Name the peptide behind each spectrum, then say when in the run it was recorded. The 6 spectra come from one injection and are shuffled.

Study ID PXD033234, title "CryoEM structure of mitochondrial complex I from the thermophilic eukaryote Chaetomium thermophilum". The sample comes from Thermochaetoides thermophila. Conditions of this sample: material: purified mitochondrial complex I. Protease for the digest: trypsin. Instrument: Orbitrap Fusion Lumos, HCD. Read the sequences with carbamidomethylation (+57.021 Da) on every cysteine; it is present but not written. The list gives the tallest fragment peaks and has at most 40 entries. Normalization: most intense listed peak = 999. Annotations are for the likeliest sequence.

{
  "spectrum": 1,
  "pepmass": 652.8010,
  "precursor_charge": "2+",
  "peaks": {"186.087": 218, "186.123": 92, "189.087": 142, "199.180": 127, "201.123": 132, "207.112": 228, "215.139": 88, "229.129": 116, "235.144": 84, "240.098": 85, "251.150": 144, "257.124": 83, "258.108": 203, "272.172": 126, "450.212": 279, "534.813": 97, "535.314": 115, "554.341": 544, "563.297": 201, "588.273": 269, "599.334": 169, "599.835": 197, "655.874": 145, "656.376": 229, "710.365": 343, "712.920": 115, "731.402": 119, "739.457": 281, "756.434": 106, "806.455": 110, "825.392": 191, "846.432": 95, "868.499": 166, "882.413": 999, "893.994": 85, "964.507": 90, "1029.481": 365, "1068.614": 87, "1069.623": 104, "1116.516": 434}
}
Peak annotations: y4 = 450.212 | y5 +I = 563.297 | y6 +F = 710.365 | y7 +D = 825.392 | y8 +G = 882.413 | y9 +F = 1029.481 | y10 +S = 1116.516 | b2 +ST = 189.087 | b3-H2O = 258.108 | int(IS) = 201.123
Proposed peptide: STSFGDFISGMR [0.99]
Probably co-isolated: GAGAYVCGEETSLIESLEGKPGKPR/4 at m/z 652.08, with b3 = 186.087 | b4 = 257.124 | y2 = 272.172 | y5 = 554.341 | y7 = 739.457 | y8 = 868.499 | y10 = 1068.614
Recorded at 43.4 min

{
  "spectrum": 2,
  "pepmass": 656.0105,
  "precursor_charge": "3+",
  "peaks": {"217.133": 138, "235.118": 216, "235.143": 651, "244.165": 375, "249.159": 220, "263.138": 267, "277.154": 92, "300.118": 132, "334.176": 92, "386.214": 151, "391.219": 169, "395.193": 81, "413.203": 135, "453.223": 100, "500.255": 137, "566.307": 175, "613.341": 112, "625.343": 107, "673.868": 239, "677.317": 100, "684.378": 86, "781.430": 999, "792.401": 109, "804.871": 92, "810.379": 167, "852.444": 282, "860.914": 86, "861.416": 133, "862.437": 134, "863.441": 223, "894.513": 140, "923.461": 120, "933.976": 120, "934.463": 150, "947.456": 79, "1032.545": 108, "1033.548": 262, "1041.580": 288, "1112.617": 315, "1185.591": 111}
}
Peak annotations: y3 +PNR = 386.214 | y4 +N = 500.255 | y5 +I = 613.341 | y6 +A = 684.378 | y7 +P = 781.430 | y7(2+) = 391.219 | y8 +I = 894.513 | y9 +F = 1041.580 | y10 +A = 1112.617 | y11(2+) +H = 625.343 | y12(2+) +P = 673.868 | y15(2+) +LED = 852.444 | y16(2+) +Y = 933.976 | b2 +VY = 263.138 | b10 = 1185.591 | y6-NH3(2+) = 334.176 | a2 = 235.143 | int(PH) = 235.118 | int(YL-CO) = 249.159 | int(YL) = 277.154 | int(PHAF) = 453.223 | int(PHAFI) = 566.307
Proposed peptide: VYLEDPHAFIPAINPNR [0.99]
Recorded at 42.6 min

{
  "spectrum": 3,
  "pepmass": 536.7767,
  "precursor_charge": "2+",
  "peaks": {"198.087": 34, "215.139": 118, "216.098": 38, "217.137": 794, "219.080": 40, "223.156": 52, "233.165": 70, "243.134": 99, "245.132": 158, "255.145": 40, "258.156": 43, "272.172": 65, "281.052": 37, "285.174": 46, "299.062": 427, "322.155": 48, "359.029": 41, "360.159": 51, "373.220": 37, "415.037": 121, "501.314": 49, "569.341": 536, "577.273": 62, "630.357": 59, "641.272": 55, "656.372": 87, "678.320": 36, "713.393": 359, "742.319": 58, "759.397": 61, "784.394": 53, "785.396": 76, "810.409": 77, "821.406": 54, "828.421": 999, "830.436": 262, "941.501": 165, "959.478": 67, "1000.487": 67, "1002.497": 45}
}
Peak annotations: y2 +PR = 272.172 | y3 +T = 373.220 | y5 +PV = 569.341 | y5(2+) = 285.174 | y6 +S = 656.372 | y7 +G = 713.393 | y8 +D = 828.421 | y9 +L = 941.501 | b2 +ML = 245.132 | b3 +D = 360.159 | y2-NH3 = 255.145 | y8-H2O = 810.409 | a2 = 217.137
Proposed peptide: MLDGSPVTPR [0.99]
Probably co-isolated: IEAEELAAAR/2 at m/z 536.79, with b2 = 243.134 | y5 = 501.314 | y6 = 630.357 | y7 = 759.397 | y8 = 830.436 | y9 = 959.478
Recorded at 30.3 min

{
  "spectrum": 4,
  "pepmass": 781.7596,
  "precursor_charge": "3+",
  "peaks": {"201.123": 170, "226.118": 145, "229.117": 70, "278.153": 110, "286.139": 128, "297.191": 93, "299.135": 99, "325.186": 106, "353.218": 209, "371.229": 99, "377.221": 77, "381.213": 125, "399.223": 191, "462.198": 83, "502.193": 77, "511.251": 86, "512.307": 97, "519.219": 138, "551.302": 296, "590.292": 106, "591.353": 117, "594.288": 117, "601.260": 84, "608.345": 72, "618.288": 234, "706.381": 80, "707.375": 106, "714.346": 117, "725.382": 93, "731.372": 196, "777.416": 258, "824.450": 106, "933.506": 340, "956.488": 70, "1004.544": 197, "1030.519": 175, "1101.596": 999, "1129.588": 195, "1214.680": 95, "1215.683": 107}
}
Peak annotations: y2 +MK = 278.153 | y3 +V = 377.221 | y5 +TI = 591.353 | y6 +D = 706.381 | y7 +A = 777.416 | y9 +GV = 933.506 | y10 +A = 1004.544 | y11 +P = 1101.596 | y11(2+) = 551.302 | y12 +L = 1214.680 | b2 +EV = 229.117 | b3 +G = 286.139 | b4 +I = 399.223 | b5 +I = 512.307 | b10 = 1030.519 | b11 +V = 1129.588 | b4-H2O = 381.213 | a2 = 201.123 | a4 = 371.229 | int(PAG) = 226.118 | int(PSN) = 299.135 | int(PAGV) = 325.186 | int(PSNY) = 462.198 | int(PAGVAD) = 511.251 | int(PSNYG) = 519.219 | int(PSNYGV) = 618.288 | y12 iso1 = 1215.683
Proposed peptide: EVGIIPSNYGVLPAGVADTIVMK [0.99]
Recorded at 51.5 min

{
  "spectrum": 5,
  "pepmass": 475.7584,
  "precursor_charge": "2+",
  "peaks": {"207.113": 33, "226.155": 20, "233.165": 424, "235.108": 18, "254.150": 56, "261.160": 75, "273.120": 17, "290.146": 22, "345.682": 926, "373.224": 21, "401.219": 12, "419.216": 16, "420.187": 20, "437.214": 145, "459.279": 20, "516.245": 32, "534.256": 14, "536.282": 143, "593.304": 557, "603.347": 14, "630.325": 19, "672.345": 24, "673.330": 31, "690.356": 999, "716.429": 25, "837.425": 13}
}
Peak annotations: y2 +DR = 290.146 | y3 +F = 437.214 | y4 +V = 536.282 | y5 +G = 593.304 | y6 +P = 690.356 | y6(2+) = 345.682 | y7 +F = 837.425 | y7(2+) = 419.216 | b2 +LF = 261.160 | y2-NH3 = 273.120 | y3-NH3 = 420.187 | y6-H2O = 672.345 | y6-NH3 = 673.330 | a2 = 233.165 | int(PGV) = 254.150 | int(FPGV) = 401.219 | int(PGVFD) = 516.245
Proposed peptide: LFPGVFDR [0.99]
Recorded at 41.3 min

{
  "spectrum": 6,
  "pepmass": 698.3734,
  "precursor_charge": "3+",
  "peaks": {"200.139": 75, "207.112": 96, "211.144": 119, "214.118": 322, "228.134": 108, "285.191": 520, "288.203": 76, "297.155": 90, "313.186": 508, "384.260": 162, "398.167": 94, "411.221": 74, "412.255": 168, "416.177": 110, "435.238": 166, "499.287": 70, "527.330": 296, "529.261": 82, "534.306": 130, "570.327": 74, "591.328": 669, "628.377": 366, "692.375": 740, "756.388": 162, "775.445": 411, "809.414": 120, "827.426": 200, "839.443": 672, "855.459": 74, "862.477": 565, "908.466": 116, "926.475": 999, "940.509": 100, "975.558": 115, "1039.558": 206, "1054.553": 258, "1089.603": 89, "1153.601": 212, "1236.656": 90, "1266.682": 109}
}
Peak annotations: y2 +LR = 288.203 | y3 +M(ox) = 435.238 | y4 +V = 534.306 | y5 +G = 591.328 | y6 +T = 692.375 | y7 +F = 839.443 | y8 +S = 926.475 | y9 +L = 1039.558 | y10 +N = 1153.601 | y11 +L = 1266.682 | b3 +GVG = 214.118 | b4 +V = 313.186 | b5 +V = 412.255 | b6 +S = 499.287 | b7 +A = 570.327 | b9 +AD = 756.388 | b10 +A = 827.426 | b11 +L = 940.509 | b12 +N = 1054.553 | y5-CH4SO = 527.330 | y6-CH4SO = 628.377 | y7-CH4SO = 775.445 | y7-H2O(2+) = 411.221 | y8-CH4SO = 862.477 | y8-H2O = 908.466 | y9-CH4SO = 975.558 | y10-CH4SO = 1089.603 | b10-H2O = 809.414 | b14-H2O = 1236.656 | a4 = 285.191 | a5 = 384.260 | int(LN-CO) = 200.139 | int(LN) = 228.134
Proposed peptide: GVGVVSAADALNLSFTGVM(ox)LR [0.99]
Recorded at 51.0 min